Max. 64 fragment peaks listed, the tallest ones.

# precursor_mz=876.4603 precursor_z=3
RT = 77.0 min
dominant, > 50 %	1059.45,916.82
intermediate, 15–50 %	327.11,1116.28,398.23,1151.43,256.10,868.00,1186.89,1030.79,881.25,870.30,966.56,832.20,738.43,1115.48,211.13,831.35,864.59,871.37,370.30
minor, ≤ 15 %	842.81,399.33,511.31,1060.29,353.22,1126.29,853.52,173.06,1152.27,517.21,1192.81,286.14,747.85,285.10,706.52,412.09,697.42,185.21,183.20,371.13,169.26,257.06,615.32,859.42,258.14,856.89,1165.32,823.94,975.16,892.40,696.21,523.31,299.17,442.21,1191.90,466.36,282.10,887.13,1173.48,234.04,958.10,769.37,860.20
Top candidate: AAIAALGEVAVWC[Carbamidomethyl]EGNRPSVAASLSK (99%)
Molecular formula: C114H187N33O36S | Calculated monoisotopic mass: 2626.3537 Da | Bond coverage: 12 of 25 | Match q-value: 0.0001 | Order not shown by the fragments: A1-I3, C13-R17, P18-L24, S25-K26
Annotation:
ion	m/z
y20 2+	1059.45
y17 2+	916.82
b4	327.11
b5	398.23
y22 2+	1151.43
b3	256.10
y23 2+	1186.89
y19 2+	1030.79
y16 2+	881.25
b11	966.56
y14 2+	738.43
y21 2+	1115.48
y15 2+	831.35
b5 13C	399.33
b6	511.31
b8	697.42
y9	859.42
a4	299.17
y2	234.04

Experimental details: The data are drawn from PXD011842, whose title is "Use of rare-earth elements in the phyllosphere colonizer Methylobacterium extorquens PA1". Source organism: Methylorubrum extorquens PA1. Sample conditions: strain: PA1; material: bacterial cells; setting: in planta (Arabidopsis thaliana phyllosphere). Enzyme: trypsin. Run on Orbitrap Fusion, fragmented with HCD. The fragment scans are low resolution (about ±0.5 m/z).